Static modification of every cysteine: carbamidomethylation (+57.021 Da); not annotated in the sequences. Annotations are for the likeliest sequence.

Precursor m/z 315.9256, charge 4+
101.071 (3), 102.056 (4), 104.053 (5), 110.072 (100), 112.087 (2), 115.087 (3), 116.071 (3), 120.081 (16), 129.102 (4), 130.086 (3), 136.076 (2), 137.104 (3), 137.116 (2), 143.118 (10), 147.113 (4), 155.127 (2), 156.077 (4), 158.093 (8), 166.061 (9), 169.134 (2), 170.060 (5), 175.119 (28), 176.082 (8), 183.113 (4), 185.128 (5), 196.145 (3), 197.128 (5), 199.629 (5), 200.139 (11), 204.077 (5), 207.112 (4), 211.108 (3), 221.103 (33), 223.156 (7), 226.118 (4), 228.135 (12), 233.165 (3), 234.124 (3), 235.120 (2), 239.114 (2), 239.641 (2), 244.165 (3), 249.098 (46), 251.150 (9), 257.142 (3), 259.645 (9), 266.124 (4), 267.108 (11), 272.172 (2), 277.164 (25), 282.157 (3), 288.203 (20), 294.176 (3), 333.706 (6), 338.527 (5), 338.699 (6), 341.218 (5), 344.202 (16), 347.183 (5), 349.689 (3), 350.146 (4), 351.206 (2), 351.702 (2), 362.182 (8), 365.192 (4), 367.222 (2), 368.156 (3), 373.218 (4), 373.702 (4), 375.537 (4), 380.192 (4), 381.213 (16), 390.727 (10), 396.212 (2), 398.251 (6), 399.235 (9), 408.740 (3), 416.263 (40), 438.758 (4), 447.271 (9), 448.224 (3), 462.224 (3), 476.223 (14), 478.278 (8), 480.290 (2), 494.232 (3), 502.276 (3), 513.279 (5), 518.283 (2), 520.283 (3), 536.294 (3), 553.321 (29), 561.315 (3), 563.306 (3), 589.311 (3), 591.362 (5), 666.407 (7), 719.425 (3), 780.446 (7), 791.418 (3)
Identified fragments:
- Q immonium, 101.071
- E immonium, 102.056
- H immonium, 110.072
- R-NH3 immonium, 112.087
- y(1)-NH3, 158.093
- y(1), 175.119
- internal IN-CO, 200.139
- internal HI-CO, 223.156
- internal IN, 228.135
- internal EH-CO, 239.114
- internal EH-H2O, 249.098
- internal HI, 251.150
- internal HQ, 266.124
- internal EH, 267.108
- y(4)++, 277.164
- y(2), 288.203
- y(5)++, 333.706
- internal INI, 341.218
- y(8)+++, 344.202
- b(3)-H2O, 350.146
- internal EHI-H2O, 362.182
- internal HIN, 365.192
- b(3), 368.156
- internal EHI, 380.192
- y(6)++, 390.727
- y(3)-H2O, 398.251
- y(3)-NH3, 399.235
- y(3), 416.263
- y(7)-NH3++, 438.758
- y(7)++, 447.271
- internal HINI, 478.278
- internal EHIN, 494.232
- y(4)-NH3, 536.294
- y(4), 553.321
- y(5), 666.407
- y(6), 780.446
Matches:
- TEHINIHQLR, confident
Modifications: none | Molecular formula: C54H89N19O16 | Theoretical neutral mass: 1259.6735 Da | Precursor mass error: -0.1 ppm | Matched intensity: 61% | Bonds covered: 8 of 9 | From protein: Hematopoietic lineage cell-specific protein (HCLS1, P14317) | Species: Homo sapiens | Neutral mass: 1259.673 Da | Residues whose order the peaks leave open: T1-E2

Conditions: The biological material was derived from Homo sapiens. Sample conditions: material: formalin-fixed paraffin-embedded tumor tissue; clinical group: diffuse large B-cell lymphoma; mixed: patient tumor and super-SILAC cell line standard; extract: tryptic peptides, strong anion exchange fractionation. Protease: trypsin. The peptide ions were fragmented by HCD.